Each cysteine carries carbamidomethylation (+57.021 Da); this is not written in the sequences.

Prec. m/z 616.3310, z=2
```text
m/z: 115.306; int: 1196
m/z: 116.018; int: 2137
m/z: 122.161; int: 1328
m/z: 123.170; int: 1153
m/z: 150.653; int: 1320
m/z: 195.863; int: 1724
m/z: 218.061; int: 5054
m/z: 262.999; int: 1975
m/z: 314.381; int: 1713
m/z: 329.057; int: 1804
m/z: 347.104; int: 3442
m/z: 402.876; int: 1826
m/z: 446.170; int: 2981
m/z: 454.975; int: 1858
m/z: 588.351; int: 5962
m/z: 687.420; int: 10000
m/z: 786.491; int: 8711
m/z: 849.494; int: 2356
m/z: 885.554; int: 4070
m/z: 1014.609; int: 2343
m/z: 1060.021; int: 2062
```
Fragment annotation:
588.351 → y5
687.420 → y6
786.491 → y7
885.554 → y8
1014.609 → y9
218.061 → b2
347.104 → b3
446.170 → b4
Top candidate: GCEVVVSGK[Formyl]LR, 60%; else GCEVVVS[Formyl]GKLR, 30%
These differ only in where the modification sits.
Source protein: Small ribosomal subunit protein uS3 (RPS3, P23396) | Observed mass: 1230.647 Da

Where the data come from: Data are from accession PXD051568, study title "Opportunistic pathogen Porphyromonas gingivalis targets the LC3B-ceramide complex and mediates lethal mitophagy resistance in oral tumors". The study covers Porphyromonas gingivalis and Homo sapiens. The sample: extract: in-gel tryptic digest. The peptides result from digestion with trypsin. Recorded with HCD fragmentation (instrument: Orbitrap Fusion Lumos).